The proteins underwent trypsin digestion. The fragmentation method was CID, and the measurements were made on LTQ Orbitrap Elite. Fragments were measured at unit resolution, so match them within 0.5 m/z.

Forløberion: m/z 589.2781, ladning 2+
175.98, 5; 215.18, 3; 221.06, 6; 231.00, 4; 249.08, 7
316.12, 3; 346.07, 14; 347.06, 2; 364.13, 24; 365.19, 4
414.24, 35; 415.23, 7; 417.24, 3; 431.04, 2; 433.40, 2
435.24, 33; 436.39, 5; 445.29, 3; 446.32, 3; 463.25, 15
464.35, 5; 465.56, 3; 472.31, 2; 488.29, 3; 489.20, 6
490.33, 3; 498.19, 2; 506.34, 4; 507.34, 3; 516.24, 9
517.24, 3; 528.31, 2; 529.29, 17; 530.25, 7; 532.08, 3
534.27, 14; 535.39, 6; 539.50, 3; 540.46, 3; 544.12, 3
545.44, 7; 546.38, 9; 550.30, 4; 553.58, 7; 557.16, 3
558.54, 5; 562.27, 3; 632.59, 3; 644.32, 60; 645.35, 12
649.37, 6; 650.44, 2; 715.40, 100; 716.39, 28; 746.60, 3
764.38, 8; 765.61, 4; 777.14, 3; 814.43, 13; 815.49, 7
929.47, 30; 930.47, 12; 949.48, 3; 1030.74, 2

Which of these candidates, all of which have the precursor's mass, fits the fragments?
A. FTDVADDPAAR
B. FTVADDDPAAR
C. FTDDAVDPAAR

(A)
In terms of matched b and y ions, the counts are 15 for A, 12 for B and 12 for C.

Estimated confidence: 0.99
Fragment assignments: [(715.40, "y7"), (644.32, "y6"), (414.24, "y4"), (435.24, "a4"), (929.47, "y9"), (716.39, "y7 iso1"), (364.13, "b3"), (529.29, "y5"), (463.25, "b4"), (534.27, "b5"), (346.07, "b3-18"), (814.43, "y8"), (645.35, "y6 iso1"), (930.47, "y9 iso1"), (516.24, "b5-18"), (764.38, "b7"), (249.08, "b2"), (530.25, "y5 iso1"), (815.49, "y8 iso1"), (415.23, "y4 iso1"), (535.39, "b5 iso1"), (649.37, "b6"), (221.06, "a2"), (464.35, "b4 iso1"), (365.19, "b3 iso1"), (517.24, "b5-18 iso1"), (445.29, "b4-18"), (650.44, "b6 iso1")]